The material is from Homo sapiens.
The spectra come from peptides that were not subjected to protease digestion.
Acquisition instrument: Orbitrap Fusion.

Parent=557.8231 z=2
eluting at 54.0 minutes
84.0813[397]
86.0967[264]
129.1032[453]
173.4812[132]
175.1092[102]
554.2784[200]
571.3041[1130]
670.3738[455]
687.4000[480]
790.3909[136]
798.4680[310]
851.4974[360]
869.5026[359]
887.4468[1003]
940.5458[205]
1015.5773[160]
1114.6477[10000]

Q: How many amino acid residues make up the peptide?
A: Number of residues: 10.

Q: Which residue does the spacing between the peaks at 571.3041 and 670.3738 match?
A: Between the peaks lies a gap of 99.0697, matching valine (V), for which the residue mass is 99.0684.

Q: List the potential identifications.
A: RIWDVKAAGV [confident, 99%]

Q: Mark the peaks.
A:
imm(K-NH3)	84.0813
imm(L/I)	86.0967
y(2)	175.1092
b(4)-NH3	554.2784
b(4)	571.3041
b(5)	670.3738
b(6)	798.4680
b(7)-H2O	851.4974
b(7)	869.5026
b(8)	940.5458
prec	1114.6477

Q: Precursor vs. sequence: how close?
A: The deviation from the calculated m/z of 557.8220 is +1.9 ppm.

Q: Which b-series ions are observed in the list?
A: b4, b5, b6, b7 and b8.